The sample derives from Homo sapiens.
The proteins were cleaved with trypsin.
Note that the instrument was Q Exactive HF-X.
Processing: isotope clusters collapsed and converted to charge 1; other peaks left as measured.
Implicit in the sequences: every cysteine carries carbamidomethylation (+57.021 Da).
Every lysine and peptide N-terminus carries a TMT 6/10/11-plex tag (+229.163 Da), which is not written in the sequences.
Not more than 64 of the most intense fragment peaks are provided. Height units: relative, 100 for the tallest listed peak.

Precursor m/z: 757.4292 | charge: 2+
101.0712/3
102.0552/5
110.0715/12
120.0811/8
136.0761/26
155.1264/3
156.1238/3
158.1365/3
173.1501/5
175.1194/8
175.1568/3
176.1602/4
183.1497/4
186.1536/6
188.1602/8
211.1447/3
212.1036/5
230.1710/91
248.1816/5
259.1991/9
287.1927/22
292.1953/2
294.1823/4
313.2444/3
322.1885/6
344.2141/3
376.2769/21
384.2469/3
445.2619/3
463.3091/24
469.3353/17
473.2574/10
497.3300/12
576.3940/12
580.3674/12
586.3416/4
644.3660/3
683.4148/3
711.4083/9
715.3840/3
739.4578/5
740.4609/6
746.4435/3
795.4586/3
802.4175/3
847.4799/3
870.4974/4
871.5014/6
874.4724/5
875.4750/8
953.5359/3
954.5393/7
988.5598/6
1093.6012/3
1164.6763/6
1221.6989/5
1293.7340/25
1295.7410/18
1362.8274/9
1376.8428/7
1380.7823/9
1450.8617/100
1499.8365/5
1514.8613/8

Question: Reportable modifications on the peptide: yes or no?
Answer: Yes. Mods: oxidation on M4.

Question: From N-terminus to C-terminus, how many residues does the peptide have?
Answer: Residues: 9.

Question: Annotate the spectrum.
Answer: 376.2769 y1 +K | 463.3091 y2 +S | 576.3940 y3 +I | 739.4578 y4 +Y | 870.4974 y5 +M | 287.1927 b1 +G | 384.2469 b2 +P | 497.3300 b3 +L | 644.3660 b4 +M(+15.99) | 953.5359 y6-CH4SO | 580.3674 b4-CH4SO | 711.4083 b5-CH4SO | 874.4724 b6-CH4SO | 259.1991 a1 | 469.3353 a3 | 136.0761 immonium Y | 230.1710 intact tag

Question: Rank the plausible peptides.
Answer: GPLM(+15.99)MYISK 99%

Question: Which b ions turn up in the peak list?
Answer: b1, b2, b3 and b4.

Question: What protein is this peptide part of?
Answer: Elongation factor 2 (EEF2, P13639), residues 392 to 400.

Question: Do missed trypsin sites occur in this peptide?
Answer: Missed sites: 0.